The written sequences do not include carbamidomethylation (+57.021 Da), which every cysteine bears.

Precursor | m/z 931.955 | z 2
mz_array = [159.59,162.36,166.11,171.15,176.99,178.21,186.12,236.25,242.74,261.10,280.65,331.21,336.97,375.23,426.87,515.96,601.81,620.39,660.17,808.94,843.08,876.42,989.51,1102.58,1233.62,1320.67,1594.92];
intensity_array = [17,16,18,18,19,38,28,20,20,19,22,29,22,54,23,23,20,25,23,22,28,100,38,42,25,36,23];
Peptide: NVNSGASMLLGPTMDSLR
Conf.: 90%
Other candidates: nothing close
Mods: none; Elemental formula: C76H131N23O27S2; Calculated mass: 1861.9026 Da; Bonds covered: 6 of 17; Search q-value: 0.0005; Taxon: Flavobacterium johnsoniae; Stretches of unproven order: N1-A6, G11-D15, S16-R18
Annotation: 186.12 is a2; 375.23 is y3; 876.42 is y8; 989.51 is y9; 1102.58 is y10; 1233.62 is y11; 1320.67 is y12

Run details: The sample under study is from Flavobacterium johnsoniae UW101. Sample conditions: strain: UW101; extract: SDS-PAGE gel bands, trypsin digest. Digestion was done with trypsin. Acquisition instrument: Orbitrap Fusion Lumos.